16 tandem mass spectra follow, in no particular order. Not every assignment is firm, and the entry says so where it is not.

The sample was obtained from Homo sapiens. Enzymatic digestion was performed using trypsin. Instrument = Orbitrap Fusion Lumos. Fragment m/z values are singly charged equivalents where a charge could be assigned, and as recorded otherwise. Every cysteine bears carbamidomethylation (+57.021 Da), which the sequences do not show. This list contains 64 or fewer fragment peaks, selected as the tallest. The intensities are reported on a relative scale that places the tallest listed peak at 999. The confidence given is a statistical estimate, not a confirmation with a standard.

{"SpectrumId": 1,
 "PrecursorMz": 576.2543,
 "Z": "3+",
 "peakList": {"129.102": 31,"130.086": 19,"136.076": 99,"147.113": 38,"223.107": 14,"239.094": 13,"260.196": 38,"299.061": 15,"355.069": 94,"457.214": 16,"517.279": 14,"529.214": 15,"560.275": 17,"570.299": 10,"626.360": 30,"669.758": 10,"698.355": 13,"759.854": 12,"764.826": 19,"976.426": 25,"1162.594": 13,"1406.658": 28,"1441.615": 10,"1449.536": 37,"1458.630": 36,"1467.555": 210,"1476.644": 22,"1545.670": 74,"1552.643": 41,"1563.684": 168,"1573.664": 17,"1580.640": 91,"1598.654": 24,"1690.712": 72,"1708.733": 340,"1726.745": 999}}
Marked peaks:
- 147.113: y1 +K
- 260.196: y2 +I
- 976.426: y7
- 1476.644: y11
- 1563.684: y12 +S
- 669.758: b10^2
- 1467.555: b11 +E
- 1580.640: b12 +I
- 129.102: y1-H2O
- 130.086: y1-NH3
- 1458.630: y11-H2O
- 1545.670: y12-H2O
- 1449.536: b11-H2O
- 223.107: a2
- 1552.643: a12
- 1726.745: precursor
- 136.076: imm Y
Potential peptides:
1) YSQKEDKYEEEIK, carrying a calcium ion in place of two protons (+37.947 Da) at an undetermined site | 0.90
Neutral mass: 1725.741 Da

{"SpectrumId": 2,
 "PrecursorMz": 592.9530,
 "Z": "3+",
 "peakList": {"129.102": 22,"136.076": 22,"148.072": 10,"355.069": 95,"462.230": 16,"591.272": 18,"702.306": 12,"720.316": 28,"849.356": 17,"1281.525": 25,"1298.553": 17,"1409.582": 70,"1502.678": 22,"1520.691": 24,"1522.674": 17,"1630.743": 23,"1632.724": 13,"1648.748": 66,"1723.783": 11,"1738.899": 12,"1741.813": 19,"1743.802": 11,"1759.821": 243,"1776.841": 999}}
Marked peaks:
- 1520.691: y12
- 1648.748: y13 +Q
- 1502.678: y12-H2O
- 1630.743: y13-H2O
- 1776.841: precursor
Potential peptides:
1) KQELEEILHDLESR and a calcium ion in place of two protons (+37.947 Da), position not fixed by the fragments | 0.40
Neutral mass: 1775.837 Da

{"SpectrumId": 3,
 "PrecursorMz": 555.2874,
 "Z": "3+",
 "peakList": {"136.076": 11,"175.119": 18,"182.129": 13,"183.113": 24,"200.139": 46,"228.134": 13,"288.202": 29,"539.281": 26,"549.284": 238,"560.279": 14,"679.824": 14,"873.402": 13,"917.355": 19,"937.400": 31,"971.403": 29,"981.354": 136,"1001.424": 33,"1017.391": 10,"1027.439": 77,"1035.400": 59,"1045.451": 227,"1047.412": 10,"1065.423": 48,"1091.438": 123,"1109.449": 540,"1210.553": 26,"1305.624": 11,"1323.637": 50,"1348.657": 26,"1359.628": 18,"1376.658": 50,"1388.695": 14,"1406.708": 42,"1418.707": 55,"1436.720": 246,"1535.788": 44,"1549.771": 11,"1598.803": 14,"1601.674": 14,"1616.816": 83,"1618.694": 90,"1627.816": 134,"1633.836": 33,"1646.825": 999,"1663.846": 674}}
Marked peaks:
- 175.119: y1 +R
- 288.202: y2 +L
- 1210.553: y10
- 1323.637: y11 +I
- 1436.720: y12 +L
- 1535.788: y13 +V
- 228.134: b2 +QV
- 1376.658: b12
- 1305.624: y11-H2O
- 1418.707: y12-H2O
- 1359.628: b12-NH3
- 679.824: b12-H2O^2
- 200.139: a2
- 1348.657: a12
- 549.284: precursor-H2O^3
- 1663.846: precursor
- 136.076: imm Y
Potential peptides:
1) QVLIASHLPSYELR with a calcium ion in place of two protons (+37.947 Da); the site is not settled | 0.40
Neutral mass: 1662.840 Da

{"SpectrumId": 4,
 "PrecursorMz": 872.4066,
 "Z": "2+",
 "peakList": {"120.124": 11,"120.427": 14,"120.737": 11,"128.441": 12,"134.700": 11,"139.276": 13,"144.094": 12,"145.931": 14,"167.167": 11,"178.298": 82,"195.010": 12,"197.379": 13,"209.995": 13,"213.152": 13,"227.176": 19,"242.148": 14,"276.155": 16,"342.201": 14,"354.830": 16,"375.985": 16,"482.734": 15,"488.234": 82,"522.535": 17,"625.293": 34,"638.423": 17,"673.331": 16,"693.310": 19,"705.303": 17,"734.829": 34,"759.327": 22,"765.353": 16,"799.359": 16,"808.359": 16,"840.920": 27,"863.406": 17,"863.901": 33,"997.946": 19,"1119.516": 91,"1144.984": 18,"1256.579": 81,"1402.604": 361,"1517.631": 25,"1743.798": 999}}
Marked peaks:
- 276.155: y2 +EK
- 488.234: y4 +PD
- 625.293: y5 +H
- 1402.604: y12
- 1517.631: y13 +D
- 759.327: y13^2
- 227.176: b2 +LL
- 342.201: b3 +D
- 705.303: b6 +PE[+21.9819]D
- 1119.516: b10
- 1256.579: b11 +H
- 734.829: b13^2 +PD
- 799.359: b14^2 +E
- 863.406: precursor-H2O^2
- 863.901: precursor-NH3^2
- 1743.798: precursor
Potential peptides:
1) LLDPEDISVDHPDEK with a sodium ion in place of a proton (+21.982 Da); the site is not settled | 0.90
Neutral mass: 1742.799 Da

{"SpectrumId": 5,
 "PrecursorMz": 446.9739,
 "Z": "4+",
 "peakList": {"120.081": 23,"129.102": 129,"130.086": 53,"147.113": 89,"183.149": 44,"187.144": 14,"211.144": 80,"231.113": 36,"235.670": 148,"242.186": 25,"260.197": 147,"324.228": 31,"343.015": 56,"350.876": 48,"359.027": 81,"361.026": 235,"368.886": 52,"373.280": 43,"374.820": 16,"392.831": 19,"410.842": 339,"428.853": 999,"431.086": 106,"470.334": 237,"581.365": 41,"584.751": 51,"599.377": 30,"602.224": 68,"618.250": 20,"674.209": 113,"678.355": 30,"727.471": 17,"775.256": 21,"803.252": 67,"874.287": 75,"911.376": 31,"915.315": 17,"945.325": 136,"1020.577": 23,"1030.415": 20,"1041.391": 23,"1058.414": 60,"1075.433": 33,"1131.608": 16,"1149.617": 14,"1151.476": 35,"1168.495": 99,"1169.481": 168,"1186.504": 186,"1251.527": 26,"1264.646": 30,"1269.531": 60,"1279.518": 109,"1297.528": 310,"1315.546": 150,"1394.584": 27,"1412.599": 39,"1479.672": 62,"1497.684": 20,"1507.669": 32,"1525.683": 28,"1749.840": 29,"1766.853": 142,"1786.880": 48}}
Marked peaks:
- 147.113: y1 +K
- 260.197: y2 +I
- 373.280: y3 +I
- 187.144: y3^2
- 470.334: y4 +P
- 235.670: y4^2
- 599.377: y5 +E
- 727.471: y6 +K
- 1264.646: y11
- 674.209: b6
- 803.252: b7 +E
- 874.287: b8 +A
- 945.325: b9 +A
- 1058.414: b10 +L
- 1186.504: b11 +K
- 1315.546: b12 +E
- 1412.599: b13 +P
- 1525.683: b14 +I
- 129.102: y1-H2O
- 130.086: y1-NH3
- 242.186: y2-H2O
- 581.365: y5-H2O
- 1041.391: b10-NH3
- 1168.495: b11-H2O
- 1169.481: b11-NH3
- 584.751: b11-H2O^2
- 1297.528: b12-H2O
- 1394.584: b13-H2O
- 1507.669: b14-H2O
- 775.256: a7
- 1030.415: a10
- 1497.684: a14
- 183.149: internal PI-CO
- 211.144: internal PI
- 324.228: internal PII
- 120.081: imm F
Potential peptides:
1) QFSSADEAALKEPIIK with a calcium ion in place of two protons (+37.947 Da) (unlocalised) | 0.90
Neutral mass: 1783.866 Da

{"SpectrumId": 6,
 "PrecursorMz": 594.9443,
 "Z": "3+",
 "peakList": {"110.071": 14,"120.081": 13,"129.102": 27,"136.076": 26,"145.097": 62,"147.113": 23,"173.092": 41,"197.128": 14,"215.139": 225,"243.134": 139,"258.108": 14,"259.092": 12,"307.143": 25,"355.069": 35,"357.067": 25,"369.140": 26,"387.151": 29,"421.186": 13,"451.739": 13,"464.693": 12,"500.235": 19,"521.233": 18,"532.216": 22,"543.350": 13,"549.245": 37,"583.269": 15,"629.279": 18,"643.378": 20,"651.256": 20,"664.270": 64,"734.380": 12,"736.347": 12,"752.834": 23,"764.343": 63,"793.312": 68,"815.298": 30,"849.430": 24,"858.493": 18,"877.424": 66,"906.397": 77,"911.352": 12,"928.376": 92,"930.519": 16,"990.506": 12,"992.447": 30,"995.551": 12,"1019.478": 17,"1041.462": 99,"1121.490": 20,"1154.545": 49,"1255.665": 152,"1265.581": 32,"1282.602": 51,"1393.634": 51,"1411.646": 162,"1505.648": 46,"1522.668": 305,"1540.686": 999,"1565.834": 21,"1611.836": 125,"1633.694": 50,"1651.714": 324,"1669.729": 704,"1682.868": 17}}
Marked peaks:
- 147.113: y1 +K
- 307.143: y2 +C
- 421.186: y3 +N
- 549.245: y4 +Q
- 664.270: y5 +D
- 815.298: y6 +E[+21.9819]
- 928.376: y7 +L
- 464.693: y7^2
- 1041.462: y8 +I
- 521.233: y8^2
- 1154.545: y9 +I
- 1282.602: y10 +Q
- 1411.646: y11 +E
- 1540.686: y12 +E
- 1669.729: y13 +E
- 243.134: b2 +LE
- 629.279: b5 +EEQ
- 129.102: y1-H2O
- 532.216: y4-NH3
- 911.352: y7-NH3
- 1265.581: y10-NH3
- 1393.634: y11-H2O
- 1522.668: y12-H2O
- 1651.714: y13-H2O
- 215.139: a2
- 258.108: internal EQ
- 259.092: internal EE
- 369.140: internal EEQ-H2O
- 387.151: internal EEQ
- 500.235: internal EEQI
Potential peptides:
1) LEEEQIILEDQNCK + a sodium ion in place of a proton (+21.982 Da) (site open) | 0.90
Neutral mass: 1781.811 Da

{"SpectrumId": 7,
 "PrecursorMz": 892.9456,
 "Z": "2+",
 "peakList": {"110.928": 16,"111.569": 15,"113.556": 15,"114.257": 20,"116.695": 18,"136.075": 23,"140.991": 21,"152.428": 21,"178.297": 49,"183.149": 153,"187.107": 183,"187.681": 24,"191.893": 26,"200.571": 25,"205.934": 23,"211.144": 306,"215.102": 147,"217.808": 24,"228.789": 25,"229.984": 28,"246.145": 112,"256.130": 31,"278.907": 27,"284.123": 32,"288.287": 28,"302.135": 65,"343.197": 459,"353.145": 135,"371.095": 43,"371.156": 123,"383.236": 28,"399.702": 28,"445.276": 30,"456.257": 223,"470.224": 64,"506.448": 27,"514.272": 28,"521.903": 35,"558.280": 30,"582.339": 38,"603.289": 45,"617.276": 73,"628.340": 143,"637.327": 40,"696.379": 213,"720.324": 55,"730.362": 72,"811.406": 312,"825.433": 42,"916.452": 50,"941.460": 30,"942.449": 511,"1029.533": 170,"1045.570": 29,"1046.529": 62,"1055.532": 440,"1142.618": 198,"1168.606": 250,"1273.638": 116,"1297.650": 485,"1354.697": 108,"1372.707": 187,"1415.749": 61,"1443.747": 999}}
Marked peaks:
- 445.276: y4
- 582.339: y5 +H
- 696.379: y6 +N
- 811.406: y7 +N[+0.9840]
- 942.449: y8 +M
- 1055.532: y9 +L
- 1168.606: y10 +L
- 1297.650: y11 +E
- 215.102: b2 +DV
- 302.135: b3 +S
- 617.276: b6 +SVE
- 730.362: b7 +L
- 284.123: b3-H2O
- 371.156: b4-H2O
- 470.224: b5-H2O
- 825.433: b8-H2O
- 187.107: a2
Potential peptides:
1) DVSSVELLMN[+0.9840]NHQGIK | 0.98
Calculated mass: 1783.8774 Da | Share of listed intensity explained: 41% | Neutral mass: 1783.877 Da

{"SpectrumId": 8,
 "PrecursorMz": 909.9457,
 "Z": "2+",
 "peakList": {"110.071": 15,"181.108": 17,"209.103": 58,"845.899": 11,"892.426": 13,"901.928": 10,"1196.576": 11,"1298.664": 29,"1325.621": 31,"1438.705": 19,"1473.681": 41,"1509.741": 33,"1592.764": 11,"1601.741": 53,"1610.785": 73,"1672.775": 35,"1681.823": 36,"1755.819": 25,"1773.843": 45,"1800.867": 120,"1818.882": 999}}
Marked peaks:
- 1196.576: y10
- 1325.621: y11 +E
- 1438.705: y12 +L
- 1509.741: y13 +A
- 1610.785: y14 +T
- 1681.823: y15 +A
- 209.103: b2 +HA
- 1473.681: b13
- 1601.741: b14 +Q
- 1672.775: b15 +A
- 1592.764: y14-H2O
- 181.108: a2
- 1818.882: precursor
- 110.071: imm H
Potential peptides:
1) HATALEELSEQLEQAK and a sodium ion in place of a proton (+21.982 Da), position not fixed by the fragments | 0.90
Neutral mass: 1817.877 Da

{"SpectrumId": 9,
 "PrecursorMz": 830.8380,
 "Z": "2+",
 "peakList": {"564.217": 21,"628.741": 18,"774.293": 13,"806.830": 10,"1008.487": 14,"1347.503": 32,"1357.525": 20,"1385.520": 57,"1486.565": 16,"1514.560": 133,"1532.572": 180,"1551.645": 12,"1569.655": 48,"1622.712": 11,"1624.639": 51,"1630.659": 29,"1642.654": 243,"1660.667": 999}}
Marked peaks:
- 774.293: y13^2
- 1385.520: b12
- 1514.560: b13 +E
- 1357.525: a12
- 1486.565: a13
- 1660.667: precursor
Potential peptides:
1) IAECSSQLAEEEEK + a calcium ion in place of two protons (+37.947 Da) (site open) | 0.40
Neutral mass: 1659.661 Da

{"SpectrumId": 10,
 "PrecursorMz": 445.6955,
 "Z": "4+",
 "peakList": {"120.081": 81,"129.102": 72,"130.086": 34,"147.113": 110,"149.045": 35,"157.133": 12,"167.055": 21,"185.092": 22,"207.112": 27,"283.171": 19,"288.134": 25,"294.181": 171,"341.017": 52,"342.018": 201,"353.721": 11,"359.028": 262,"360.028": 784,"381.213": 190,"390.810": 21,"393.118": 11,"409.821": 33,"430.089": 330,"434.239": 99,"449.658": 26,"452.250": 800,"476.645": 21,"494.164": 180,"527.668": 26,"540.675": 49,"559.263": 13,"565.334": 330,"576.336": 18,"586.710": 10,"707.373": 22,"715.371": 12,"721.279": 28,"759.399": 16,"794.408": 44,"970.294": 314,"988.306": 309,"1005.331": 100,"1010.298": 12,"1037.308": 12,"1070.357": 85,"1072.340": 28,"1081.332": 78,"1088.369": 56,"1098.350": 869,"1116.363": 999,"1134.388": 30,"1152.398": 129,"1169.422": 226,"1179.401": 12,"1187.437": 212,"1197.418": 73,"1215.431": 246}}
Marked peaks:
- 147.113: y1 +K
- 294.181: y2 +F
- 381.213: y3 +S
- 452.250: y4 +A
- 565.334: y5 +I
- 283.171: y5^2
- 559.263: y10^2
- 988.306: b9
- 1116.363: b10 +Q
- 1215.431: b11 +V
- 129.102: y1-H2O
- 130.086: y1-NH3
- 434.239: y4-H2O
- 970.294: b9-H2O
- 1098.350: b10-H2O
- 1197.418: b11-H2O
- 1088.369: a10
- 1187.437: a11
- 120.081: imm F
Potential peptides:
1) ETTDTDTADQVIASFK plus a calcium ion in place of two protons (+37.947 Da), site not determined | 0.90
Neutral mass: 1778.753 Da

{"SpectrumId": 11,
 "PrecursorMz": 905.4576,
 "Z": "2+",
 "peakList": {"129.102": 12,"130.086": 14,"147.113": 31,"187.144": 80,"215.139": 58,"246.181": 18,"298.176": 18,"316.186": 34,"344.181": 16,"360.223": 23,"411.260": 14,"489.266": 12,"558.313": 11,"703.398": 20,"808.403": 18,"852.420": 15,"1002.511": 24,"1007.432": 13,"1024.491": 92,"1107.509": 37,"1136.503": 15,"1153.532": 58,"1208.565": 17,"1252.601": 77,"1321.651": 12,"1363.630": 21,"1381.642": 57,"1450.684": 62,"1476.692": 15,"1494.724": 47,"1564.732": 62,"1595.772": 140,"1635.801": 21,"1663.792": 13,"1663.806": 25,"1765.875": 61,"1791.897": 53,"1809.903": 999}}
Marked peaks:
- 147.113: y1 +K
- 246.181: y2 +V
- 360.223: y3 +N
- 489.266: y4 +E
- 703.398: y6 +TI
- 1002.511: y9 +PSD
- 1153.532: y10 +E[+21.9819]
- 1252.601: y11 +V
- 1381.642: y12 +E
- 1494.724: y13 +L
- 1595.772: y14 +T
- 215.139: b2 +TI
- 316.186: b3 +T
- 558.313: b5 +LE
- 808.403: b7 +VE[+21.9819]
- 1107.509: b10 +PSD
- 1208.565: b11 +T
- 1321.651: b12 +I
- 1450.684: b13 +E
- 1564.732: b14 +N
- 1663.806: b15 +V
- 129.102: y1-H2O
- 130.086: y1-NH3
- 1136.503: y10-NH3
- 1363.630: y12-H2O
- 298.176: b3-H2O
- 411.260: b4-H2O
- 187.144: a2
- 1635.801: a15
- 1809.903: precursor
- 344.181: internal TLE
Potential peptides:
1) TITLEVEPSDTIENVK plus a sodium ion in place of a proton (+21.982 Da), site not determined | 0.90
Neutral mass: 1808.901 Da

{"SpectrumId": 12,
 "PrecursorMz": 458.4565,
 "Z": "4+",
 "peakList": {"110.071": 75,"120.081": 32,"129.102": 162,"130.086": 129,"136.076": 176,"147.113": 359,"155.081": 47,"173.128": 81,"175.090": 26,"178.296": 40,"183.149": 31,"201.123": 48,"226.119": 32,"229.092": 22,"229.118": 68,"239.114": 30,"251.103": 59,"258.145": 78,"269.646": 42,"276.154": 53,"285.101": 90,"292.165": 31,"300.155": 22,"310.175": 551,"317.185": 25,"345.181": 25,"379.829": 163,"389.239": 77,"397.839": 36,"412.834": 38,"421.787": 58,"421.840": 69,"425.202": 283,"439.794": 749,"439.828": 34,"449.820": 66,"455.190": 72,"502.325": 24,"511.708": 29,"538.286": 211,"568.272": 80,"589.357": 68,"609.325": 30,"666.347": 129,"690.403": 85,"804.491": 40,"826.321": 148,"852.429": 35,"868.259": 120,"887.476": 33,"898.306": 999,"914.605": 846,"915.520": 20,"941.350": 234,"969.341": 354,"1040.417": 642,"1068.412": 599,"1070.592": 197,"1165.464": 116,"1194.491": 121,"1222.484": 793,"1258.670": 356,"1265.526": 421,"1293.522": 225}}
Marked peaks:
- 147.113: y1 +K
- 310.175: y2 +Y
- 425.202: y3 +D
- 538.286: y4 +L
- 269.646: y4^2
- 609.325: y5 +A
- 666.347: y6 +G
- 898.306: b8
- 969.341: b9 +A
- 1068.412: b10 +V
- 1165.464: b11 +P
- 1222.484: b12 +G
- 1293.522: b13 +A
- 129.102: y1-H2O
- 130.086: y1-NH3
- 292.165: y2-H2O
- 175.090: a2
- 941.350: a9
- 1040.417: a10
- 1194.491: a12
- 1265.526: a13
- 155.081: internal GP
- 201.123: internal LD-CO
- 226.119: internal PGA
- 229.118: internal LD
- 300.155: internal ALD
- 136.076: imm Y
Potential peptides:
1) MAPYQGPDAVPGALDYK plus a calcium ion in place of two protons (+37.947 Da), site not determined | 0.90
Neutral mass: 1829.797 Da

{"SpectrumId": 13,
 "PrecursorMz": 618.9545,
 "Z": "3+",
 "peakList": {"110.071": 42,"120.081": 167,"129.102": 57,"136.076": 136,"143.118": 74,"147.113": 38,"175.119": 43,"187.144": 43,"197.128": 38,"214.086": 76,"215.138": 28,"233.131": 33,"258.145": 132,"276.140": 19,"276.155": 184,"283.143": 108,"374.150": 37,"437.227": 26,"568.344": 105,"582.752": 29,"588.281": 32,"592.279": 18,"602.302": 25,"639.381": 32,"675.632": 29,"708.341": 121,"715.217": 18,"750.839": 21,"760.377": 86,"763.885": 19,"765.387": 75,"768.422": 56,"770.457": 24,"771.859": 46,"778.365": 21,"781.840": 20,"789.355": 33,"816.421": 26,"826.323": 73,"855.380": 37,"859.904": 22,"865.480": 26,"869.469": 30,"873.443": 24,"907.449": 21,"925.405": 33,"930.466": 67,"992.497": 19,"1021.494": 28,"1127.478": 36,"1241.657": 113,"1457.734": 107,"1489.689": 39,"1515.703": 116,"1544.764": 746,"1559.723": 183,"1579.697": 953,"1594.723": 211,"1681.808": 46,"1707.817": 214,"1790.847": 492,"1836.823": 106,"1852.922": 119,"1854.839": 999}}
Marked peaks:
- 147.113: y1 +K
- 276.155: y2 +E
- 816.421: y7
- 930.466: y8 +N
- 1457.734: y13
- 1594.723: y14 +D[+21.9819]
- 1707.817: y15 +L
- 826.323: b7
- 925.405: b8 +V
- 1579.697: b14
- 129.102: y1-H2O
- 258.145: y2-H2O
- 374.150: y3-NH3
- 789.355: y14-NH3^2
- 197.128: b2-CH4SO
- 1515.703: b14-CH4SO
- 781.840: b14-NH3^2
- 233.131: a2
- 1854.839: precursor
Potential peptides:
1) M[+15.9949]LDAEDIVNTARPDEK with a sodium ion in place of a proton (+21.982 Da); the site is not settled | 0.90
Neutral mass: 1853.842 Da

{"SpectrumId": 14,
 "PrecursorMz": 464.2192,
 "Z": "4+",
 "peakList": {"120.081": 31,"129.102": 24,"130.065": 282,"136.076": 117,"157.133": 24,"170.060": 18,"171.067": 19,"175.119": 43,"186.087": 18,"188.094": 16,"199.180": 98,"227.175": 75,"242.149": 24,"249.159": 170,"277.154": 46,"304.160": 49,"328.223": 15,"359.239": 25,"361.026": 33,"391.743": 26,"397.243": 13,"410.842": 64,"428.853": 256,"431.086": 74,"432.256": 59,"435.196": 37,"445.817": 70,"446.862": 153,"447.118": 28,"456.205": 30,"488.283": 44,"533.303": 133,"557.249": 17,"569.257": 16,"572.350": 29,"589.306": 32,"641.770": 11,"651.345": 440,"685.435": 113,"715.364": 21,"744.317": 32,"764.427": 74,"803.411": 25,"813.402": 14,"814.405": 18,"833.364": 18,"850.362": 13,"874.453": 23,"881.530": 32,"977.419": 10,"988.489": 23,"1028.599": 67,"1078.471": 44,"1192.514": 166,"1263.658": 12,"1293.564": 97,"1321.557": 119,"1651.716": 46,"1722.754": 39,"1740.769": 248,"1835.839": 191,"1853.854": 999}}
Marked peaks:
- 175.119: y1 +R
- 304.160: y2 +E
- 432.256: y3 +K
- 533.303: y4 +T
- 557.249: y13^3
- 1740.769: y14 +A
- 850.362: b7
- 1078.471: b9 +LD
- 1192.514: b10 +N
- 1321.557: b11 +E
- 641.770: y10-NH3^2
- 1651.716: y13-H2O
- 1722.754: y14-H2O
- 157.133: a2
- 1293.564: a11
- 1853.854: precursor
Potential peptides:
1) IAQLEEQLDNETKER with a calcium ion in place of two protons (+37.947 Da) (unlocalised) | 0.90
Neutral mass: 1852.848 Da

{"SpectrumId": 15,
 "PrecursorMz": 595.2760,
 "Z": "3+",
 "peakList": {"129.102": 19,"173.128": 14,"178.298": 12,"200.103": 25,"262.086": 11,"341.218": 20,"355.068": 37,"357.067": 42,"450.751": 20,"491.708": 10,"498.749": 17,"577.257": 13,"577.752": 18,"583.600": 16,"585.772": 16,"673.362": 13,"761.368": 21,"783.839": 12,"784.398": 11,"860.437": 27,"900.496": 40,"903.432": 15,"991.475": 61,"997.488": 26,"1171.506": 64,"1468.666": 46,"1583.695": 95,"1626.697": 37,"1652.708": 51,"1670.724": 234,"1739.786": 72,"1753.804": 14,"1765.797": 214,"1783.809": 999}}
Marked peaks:
- 673.362: y5
- 1468.666: y12
- 1583.695: y13 +D
- 1670.724: y14 +S
- 783.839: y13-NH3^2
- 1652.708: y14-H2O
- 173.128: a2
- 1783.809: precursor
Potential peptides:
1) LSDDNTIGKEEIQQR + a calcium ion in place of two protons (+37.947 Da) (site open) | 0.40
Neutral mass: 1782.806 Da

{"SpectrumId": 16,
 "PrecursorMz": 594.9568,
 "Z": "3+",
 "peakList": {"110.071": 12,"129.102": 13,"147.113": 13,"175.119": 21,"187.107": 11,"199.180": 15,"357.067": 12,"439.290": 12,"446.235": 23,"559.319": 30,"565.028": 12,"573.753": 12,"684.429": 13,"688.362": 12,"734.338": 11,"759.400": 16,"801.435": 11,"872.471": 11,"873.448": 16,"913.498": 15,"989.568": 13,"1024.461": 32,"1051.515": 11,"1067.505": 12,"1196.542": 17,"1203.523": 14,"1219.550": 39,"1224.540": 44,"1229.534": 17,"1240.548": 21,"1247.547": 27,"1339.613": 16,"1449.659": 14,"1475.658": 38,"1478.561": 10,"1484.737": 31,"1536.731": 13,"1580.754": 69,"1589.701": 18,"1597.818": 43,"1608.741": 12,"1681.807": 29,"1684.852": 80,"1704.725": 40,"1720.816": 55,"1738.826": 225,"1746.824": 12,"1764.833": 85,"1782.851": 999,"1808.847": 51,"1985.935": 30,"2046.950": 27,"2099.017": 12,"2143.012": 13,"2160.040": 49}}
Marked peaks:
- 175.119: y1 +R
- 446.235: y4 +AAE
- 559.319: y5 +L
- 688.362: y6 +E
- 759.400: y7 +A
- 873.448: y8 +N
- 1240.548: y11 +D[+37.9469]TL
- 1339.613: y12 +V
- 734.338: y13^2 +Q
- 1580.754: y14 +L
- 1681.807: y15 +T
- 1024.461: b9
- 1224.540: b11 +AE
- 1608.741: b15
- 1449.659: y13-H2O
- 1196.542: a11
- 1782.851: precursor
Potential peptides:
1) TTLQVDTLNAELAAER, carrying a calcium ion in place of two protons (+37.947 Da) at an undetermined site | 0.40
Neutral mass: 1781.849 Da